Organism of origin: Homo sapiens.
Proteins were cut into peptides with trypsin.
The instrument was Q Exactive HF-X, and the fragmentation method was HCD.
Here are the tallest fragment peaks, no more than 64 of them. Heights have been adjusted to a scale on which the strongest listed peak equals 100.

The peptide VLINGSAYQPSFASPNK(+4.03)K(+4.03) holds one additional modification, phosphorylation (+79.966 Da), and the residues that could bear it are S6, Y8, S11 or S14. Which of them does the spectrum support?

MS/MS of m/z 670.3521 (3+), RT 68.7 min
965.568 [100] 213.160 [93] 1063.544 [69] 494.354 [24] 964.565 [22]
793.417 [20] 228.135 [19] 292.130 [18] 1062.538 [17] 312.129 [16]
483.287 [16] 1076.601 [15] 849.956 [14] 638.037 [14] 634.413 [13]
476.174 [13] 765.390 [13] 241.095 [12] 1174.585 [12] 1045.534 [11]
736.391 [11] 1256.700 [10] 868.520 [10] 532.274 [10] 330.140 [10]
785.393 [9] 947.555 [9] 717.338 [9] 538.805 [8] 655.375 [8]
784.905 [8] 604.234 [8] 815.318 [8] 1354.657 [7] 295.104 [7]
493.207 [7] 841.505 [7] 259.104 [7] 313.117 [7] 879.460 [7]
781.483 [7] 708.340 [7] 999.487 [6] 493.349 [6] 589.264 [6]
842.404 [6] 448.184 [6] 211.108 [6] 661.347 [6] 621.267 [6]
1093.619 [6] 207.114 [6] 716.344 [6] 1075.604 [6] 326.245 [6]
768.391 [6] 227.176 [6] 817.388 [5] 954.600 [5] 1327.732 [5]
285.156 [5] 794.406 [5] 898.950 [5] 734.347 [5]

The site is S14: VLINGSAYQPSFAS(+79.97)PNK(+4.03)K(+4.03). Take y5 at 661.347 and y7 at 879.460: this evidence fits S14 and not S11. Judged by y9²⁺ at 532.274, y7 at 879.460 and y9 at 1063.544, the fit is to S14 and not to Y8. Ion evidence (y9²⁺ at 532.274, b7 at 655.375 and y9 at 1063.544) fits S14, not S6.

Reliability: confident
Assigned peaks: y4 (494.35); y5 (661.35); y7 (879.46); y9 (1063.54); y9²⁺ (532.27); y11 (1354.66); y14²⁺ (785.39); y15²⁺ (842.40); y16²⁺ (898.95); b2 (213.16); b3 (326.25); b7 (655.38); y6-H3PO4 (634.41); y7-H3PO4 (781.48); y8-H3PO4 (868.52); y9-H3PO4 (965.57); y9-H2O (1045.53); y9-H3PO4²⁺ (483.29); y10-H3PO4 (1093.62); y10-NH3 (1174.59); y11-H3PO4 (1256.70); y12-H3PO4 (1327.73); y14-H3PO4²⁺ (736.39); y15-H3PO4²⁺ (793.42); y16-H3PO4²⁺ (849.96); int LI (227.18); int IN (228.14); int NGS-H2O (241.10); int NGS (259.10); int ING (285.16); int YQ (292.13); int NGSA (330.14)